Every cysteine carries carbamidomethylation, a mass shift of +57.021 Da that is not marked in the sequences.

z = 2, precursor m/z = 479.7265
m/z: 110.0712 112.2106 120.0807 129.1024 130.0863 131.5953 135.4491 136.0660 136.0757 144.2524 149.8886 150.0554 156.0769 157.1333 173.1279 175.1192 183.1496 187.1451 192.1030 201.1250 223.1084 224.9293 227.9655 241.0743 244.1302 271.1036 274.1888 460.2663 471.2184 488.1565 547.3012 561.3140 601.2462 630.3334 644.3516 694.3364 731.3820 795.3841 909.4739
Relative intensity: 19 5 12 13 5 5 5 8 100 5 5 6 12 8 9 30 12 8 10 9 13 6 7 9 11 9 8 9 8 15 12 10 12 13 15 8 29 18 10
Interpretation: YTM[+15.9949]SWVR
Posterior probability: 99%
Alternative assignments: none in contention
PTMs: oxidation on M3
Calculated monoisotopic mass: 957.4378 Da
Precursor mass error: +0.6 ppm
Share of listed intensity explained: 46%
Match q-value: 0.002
Order not fixed by the main ion series: none
Peak assignments:
ion	m/z
immonium Y	136.08
y1	175.12
y2	274.19
y3	460.27
precursor-NH3++	471.22
y4	547.30
y5-CH4SO	630.33
y5	694.34
y6-CH4SO	731.38
y6	795.38

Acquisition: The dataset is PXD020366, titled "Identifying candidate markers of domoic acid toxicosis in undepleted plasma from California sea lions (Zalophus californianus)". Sample origin: Zalophus californianus. Conditions of this sample: material: plasma, undepleted. The protein sample was treated with trypsin for digestion. The data come from Orbitrap Fusion Lumos.